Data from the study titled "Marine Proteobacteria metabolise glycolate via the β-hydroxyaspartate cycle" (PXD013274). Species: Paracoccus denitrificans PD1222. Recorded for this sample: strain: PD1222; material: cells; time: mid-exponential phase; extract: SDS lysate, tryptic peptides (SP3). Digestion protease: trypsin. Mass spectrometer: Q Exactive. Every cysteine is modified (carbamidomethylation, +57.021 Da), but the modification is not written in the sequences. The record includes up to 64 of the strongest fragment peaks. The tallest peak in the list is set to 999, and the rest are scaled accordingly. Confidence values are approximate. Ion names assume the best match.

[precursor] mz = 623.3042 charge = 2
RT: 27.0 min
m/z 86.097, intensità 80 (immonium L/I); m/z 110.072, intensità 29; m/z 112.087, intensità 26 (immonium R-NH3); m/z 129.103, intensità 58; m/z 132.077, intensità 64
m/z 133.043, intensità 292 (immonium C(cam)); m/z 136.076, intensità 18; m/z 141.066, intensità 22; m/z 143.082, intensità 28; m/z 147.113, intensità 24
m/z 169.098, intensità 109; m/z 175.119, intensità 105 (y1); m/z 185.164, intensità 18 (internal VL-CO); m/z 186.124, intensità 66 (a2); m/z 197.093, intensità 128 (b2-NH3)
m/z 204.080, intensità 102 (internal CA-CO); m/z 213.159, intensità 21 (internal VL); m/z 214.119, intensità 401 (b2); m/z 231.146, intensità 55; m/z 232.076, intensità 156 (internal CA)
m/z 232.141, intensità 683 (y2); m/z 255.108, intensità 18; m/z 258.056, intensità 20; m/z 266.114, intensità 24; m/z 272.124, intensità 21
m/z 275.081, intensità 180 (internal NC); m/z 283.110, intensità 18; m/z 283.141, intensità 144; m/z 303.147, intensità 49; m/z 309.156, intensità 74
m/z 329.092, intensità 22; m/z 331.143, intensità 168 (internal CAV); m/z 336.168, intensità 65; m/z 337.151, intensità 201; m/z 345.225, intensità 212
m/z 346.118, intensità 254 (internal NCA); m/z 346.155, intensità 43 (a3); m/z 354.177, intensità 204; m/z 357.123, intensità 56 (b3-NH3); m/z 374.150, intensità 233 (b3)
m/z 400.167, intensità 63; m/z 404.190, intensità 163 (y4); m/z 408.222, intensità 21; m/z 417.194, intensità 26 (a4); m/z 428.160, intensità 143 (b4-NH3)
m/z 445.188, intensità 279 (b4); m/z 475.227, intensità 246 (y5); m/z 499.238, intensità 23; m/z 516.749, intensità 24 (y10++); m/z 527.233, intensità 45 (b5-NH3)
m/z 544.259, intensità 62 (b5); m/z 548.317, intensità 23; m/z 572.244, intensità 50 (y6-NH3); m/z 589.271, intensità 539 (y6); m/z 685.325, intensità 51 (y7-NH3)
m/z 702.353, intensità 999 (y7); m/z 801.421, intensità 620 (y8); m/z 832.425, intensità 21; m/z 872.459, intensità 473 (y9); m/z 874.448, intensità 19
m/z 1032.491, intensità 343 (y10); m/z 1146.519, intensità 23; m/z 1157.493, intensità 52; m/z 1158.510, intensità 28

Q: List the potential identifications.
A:
- VNCAVLNAGDGR (very high, 99%)

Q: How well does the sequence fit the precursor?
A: The m/z calculates to 623.3039, so the error is +0.5 ppm.

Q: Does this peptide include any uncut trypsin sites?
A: It has none.

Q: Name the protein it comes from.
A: Aspartate carbamoyltransferase catalytic subunit (pyrB, A1B548), residues 121 to 132.